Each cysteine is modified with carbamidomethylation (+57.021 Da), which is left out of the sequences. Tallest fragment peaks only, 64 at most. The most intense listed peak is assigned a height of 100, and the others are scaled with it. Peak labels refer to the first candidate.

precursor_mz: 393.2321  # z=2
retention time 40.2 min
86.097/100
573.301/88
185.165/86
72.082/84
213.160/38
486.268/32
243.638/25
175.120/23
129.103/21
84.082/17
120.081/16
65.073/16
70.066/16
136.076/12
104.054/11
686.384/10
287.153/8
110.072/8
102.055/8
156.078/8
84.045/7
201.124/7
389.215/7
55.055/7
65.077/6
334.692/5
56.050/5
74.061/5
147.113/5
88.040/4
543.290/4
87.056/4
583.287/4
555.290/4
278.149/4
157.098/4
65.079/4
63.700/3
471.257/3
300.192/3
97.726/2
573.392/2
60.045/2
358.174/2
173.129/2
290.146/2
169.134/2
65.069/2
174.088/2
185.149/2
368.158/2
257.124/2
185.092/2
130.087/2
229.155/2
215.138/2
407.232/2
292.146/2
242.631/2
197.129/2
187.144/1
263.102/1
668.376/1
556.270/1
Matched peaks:
60.045,immonium S
70.066,immonium P
72.082,immonium V
86.097,immonium L/I
88.040,immonium D
157.098,internal SP-CO
169.134,internal PV-CO
173.129,internal LS-CO
175.120,y1
185.092,internal SP
185.165,a2
197.129,internal PV
201.124,internal LS
213.160,b2
243.638,y4++
278.149,y5-H2O++
287.153,y5++
290.146,y2
300.192,b3
334.692,y6-H2O++
389.215,y3
486.268,y4
555.290,y5-H2O
556.270,y5-NH3
573.301,y5
668.376,y6-H2O
686.384,y6
Best hit: VLSPVDR
Confidence: high, 99%
Competing matches: -
Formula: C34H60N10O11
Calculated mass: 784.4443 Da
Precursor mass error: +6.8 ppm
Explained intensity: 73%
Bond coverage: 6 of 6
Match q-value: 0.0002
Measured neutral mass: 784.450 Da
Stretches of unproven order: none

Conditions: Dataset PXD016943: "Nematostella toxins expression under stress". Sampled organism(s): Nematostella vectensis. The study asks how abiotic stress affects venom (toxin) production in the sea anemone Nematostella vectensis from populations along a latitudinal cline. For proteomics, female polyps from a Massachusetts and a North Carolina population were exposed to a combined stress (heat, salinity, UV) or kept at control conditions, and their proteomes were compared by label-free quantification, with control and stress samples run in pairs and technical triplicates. Digestion of the proteins employed trypsin. Tandem mass spectra were obtained on Q Exactive by means of HCD fragmentation.